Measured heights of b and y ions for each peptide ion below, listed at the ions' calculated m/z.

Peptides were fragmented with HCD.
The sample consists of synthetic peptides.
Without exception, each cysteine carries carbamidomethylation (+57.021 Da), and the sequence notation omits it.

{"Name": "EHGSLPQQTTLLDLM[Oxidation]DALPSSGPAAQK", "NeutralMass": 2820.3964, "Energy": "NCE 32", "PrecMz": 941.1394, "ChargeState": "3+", "peaks": [[1629.815,2,"y16"],[1533.791,3,"b14"],[1420.707,4,"b13"],[1305.680,8,"b12"],[1288.620,3,"y13"],[1249.644,6,"y24^2"],[1192.596,6,"b11"],[1141.585,7,"y12"],[1079.512,3,"b10"],[1026.558,9,"y11"],[978.464,4,"b9"],[955.521,9,"y10"],[933.949,2,"b17^2"],[877.416,7,"b8"],[842.437,100,"y9"],[840.917,2,"b15^2"],[749.358,4,"b7"],[745.384,9,"y8"],[710.857,5,"b13^2"],[658.352,11,"y7"],[653.344,3,"b12^2"],[621.299,2,"b6"],[596.801,2,"b11^2"],[571.320,11,"y6"],[540.259,4,"b10^2"],[524.246,15,"b5"],[514.298,8,"y5"],[439.212,3,"b8^2"],[421.722,6,"y9^2"],[411.162,4,"b4"],[346.208,3,"y3"],[275.171,3,"y2"],[267.109,6,"b2"],[147.113,5,"y1"]]}

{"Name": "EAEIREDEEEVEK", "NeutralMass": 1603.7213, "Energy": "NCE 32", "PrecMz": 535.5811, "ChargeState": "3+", "peaks": [[1329.580,1,"b11"],[1230.512,1,"b10"],[1101.469,3,"b9"],[1006.421,4,"y8"],[972.427,2,"b8"],[877.379,6,"y7"],[843.384,1,"b7"],[762.352,13,"y6"],[738.347,18,"y12^2"],[702.828,60,"y11^2"],[638.307,74,"y10^2"],[633.309,28,"y5"],[581.765,100,"y9^2"],[504.266,27,"y4"],[375.224,27,"y3"],[330.130,2,"b3"],[276.155,36,"y2"],[201.087,9,"b2"],[147.113,37,"y1"]]}

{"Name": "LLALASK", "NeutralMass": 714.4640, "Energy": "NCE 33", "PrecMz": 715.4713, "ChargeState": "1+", "peaks": [[602.387,8,"y6"],[569.366,4,"b6"],[489.303,30,"y5"],[482.334,9,"b5"],[418.266,29,"y4"],[411.297,19,"b4"],[305.182,40,"y3"],[298.213,100,"b3"],[234.145,25,"y2"],[227.175,38,"b2"],[147.113,9,"y1"]]}

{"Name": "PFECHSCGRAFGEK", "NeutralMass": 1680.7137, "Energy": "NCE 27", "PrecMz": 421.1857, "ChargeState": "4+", "peaks": [[1011.468,4,"y9"],[924.436,2,"y8"],[764.405,2,"y7"],[719.304,14,"y12^2"],[703.790,5,"b12^2"],[675.279,1,"b11^2"],[671.261,2,"b5"],[654.782,40,"y11^2"],[574.767,24,"y10^2"],[551.282,3,"y5"],[534.202,3,"b4"],[528.894,100,"y13^3"],[512.543,22,"b13^3"],[506.237,50,"y9^2"],[479.871,19,"y12^3"],[469.529,8,"b12^3"],[462.721,11,"y8^2"],[450.522,3,"b11^3"],[436.857,15,"y11^3"],[383.514,5,"y10^3"],[382.706,2,"y7^2"],[379.650,4,"b6^2"],[374.171,5,"b3"],[336.134,8,"b5^2"],[333.177,5,"y3"],[245.128,9,"b2"],[147.113,18,"y1"]]}

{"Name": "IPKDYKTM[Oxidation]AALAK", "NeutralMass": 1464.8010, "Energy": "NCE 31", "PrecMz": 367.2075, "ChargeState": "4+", "peaks": [[1127.577,4,"y10"],[1012.550,5,"y9"],[849.486,10,"y8"],[745.424,1,"b6"],[721.391,30,"y7"],[628.339,52,"y11^2"],[620.344,16,"y6"],[568.294,13,"b10^2"],[564.292,57,"y10^2"],[506.778,35,"y9^2"],[497.257,5,"b8^2"],[473.308,29,"y5"],[454.266,4,"b4"],[451.580,81,"y12^3"],[425.247,26,"y8^2"],[419.229,9,"y11^3"],[402.271,21,"y4"],[379.199,3,"b10^3"],[361.199,5,"y7^2"],[331.841,1,"b8^3"],[331.234,41,"y3"],[218.150,78,"y2"],[211.144,5,"b2"],[166.121,1,"y3^2"],[147.113,100,"y1"]]}